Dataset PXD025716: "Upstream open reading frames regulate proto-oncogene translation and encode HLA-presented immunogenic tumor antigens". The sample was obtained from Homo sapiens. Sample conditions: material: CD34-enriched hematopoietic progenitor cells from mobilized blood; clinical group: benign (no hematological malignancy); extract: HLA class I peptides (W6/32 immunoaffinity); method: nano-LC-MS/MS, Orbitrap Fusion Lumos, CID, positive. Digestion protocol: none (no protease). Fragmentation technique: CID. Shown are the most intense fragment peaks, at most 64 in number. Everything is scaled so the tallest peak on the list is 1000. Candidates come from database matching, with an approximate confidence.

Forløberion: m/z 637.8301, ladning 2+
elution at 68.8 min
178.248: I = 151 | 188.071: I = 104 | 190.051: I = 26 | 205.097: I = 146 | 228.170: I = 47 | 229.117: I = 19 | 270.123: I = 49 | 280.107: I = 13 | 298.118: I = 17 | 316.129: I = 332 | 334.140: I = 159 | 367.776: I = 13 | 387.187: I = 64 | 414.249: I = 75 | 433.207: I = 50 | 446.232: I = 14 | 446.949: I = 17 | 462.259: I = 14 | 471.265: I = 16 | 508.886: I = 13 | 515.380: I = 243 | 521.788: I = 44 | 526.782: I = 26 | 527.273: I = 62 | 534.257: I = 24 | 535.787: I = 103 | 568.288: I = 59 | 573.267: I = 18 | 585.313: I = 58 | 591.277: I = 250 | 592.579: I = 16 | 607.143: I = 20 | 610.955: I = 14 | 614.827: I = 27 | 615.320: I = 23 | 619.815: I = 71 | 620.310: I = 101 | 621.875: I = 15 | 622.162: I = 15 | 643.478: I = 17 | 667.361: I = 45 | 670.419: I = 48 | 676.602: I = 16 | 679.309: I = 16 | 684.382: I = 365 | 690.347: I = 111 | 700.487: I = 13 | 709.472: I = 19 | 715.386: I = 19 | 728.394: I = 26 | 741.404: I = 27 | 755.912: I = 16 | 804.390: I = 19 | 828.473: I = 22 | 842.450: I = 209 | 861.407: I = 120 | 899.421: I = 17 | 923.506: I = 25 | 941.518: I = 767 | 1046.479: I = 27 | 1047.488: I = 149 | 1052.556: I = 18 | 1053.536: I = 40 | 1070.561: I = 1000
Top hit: KVWGNVGTVEW, confident
Modifications: none
Formula: C60H87N15O16
Error: +0.1 ppm
Share of listed intensity explained: 78%
Bonds covered: 9 of 10
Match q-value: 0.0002
From protein: Heterogeneous nuclear ribonucleoprotein Q (SYNCRIP, O60506)
Organism: Homo sapiens
Measured neutral mass: 1273.646 Da
Residues whose order the peaks leave open: K1-V2
Marked peaks:
178.248: I = 151 [?] | 188.071: I = 104 [?] | 190.051: I = 26 [?] | 205.097: I = 146 [y1] | 228.170: I = 47 [b2] | 229.117: I = 19 [internal-VE] | 270.123: I = 49 [?] | 280.107: I = 13 [?] | 298.118: I = 17 [?] | 316.129: I = 332 [y2-H2O] | 334.140: I = 159 [y2] | 367.776: I = 13 [?] | 387.187: I = 64 [internal-GTVE] | 414.249: I = 75 [b3] | 433.207: I = 50 [y3] | 446.232: I = 14 [?] | 446.949: I = 17 [?] | 462.259: I = 14 [b9-H2O^2] | 471.265: I = 16 [?] | 508.886: I = 13 [?] | 515.380: I = 243 [?] | 521.788: I = 44 [?] | 526.782: I = 26 [b10-H2O^2] | 527.273: I = 62 [b10-NH3^2] | 534.257: I = 24 [y4] | 535.787: I = 103 [b10^2] | 568.288: I = 59 [b5-NH3] | 573.267: I = 18 [y5-H2O] | 585.313: I = 58 [b5] | 591.277: I = 250 [y5] | 592.579: I = 16 [?] | 607.143: I = 20 [?] | 610.955: I = 14 [?] | 614.827: I = 27 [?] | 615.320: I = 23 [?] | 619.815: I = 71 [?] | 620.310: I = 101 [?] | 621.875: I = 15 [?] | 622.162: I = 15 [?] | 643.478: I = 17 [?] | 667.361: I = 45 [b6-NH3] | 670.419: I = 48 [?] | 676.602: I = 16 [?] | 679.309: I = 16 [?] | 684.382: I = 365 [b6] | 690.347: I = 111 [y6] | 700.487: I = 13 [?] | 709.472: I = 19 [?] | 715.386: I = 19 [?] | 728.394: I = 26 [?] | 741.404: I = 27 [b7] | 755.912: I = 16 [?] | 804.390: I = 19 [y7] | 828.473: I = 22 [?] | 842.450: I = 209 [b8] | 861.407: I = 120 [y8] | 899.421: I = 17 [?] | 923.506: I = 25 [b9-H2O] | 941.518: I = 767 [b9] | 1046.479: I = 27 [?] | 1047.488: I = 149 [y9] | 1052.556: I = 18 [b10-H2O] | 1053.536: I = 40 [b10-NH3] | 1070.561: I = 1000 [b10]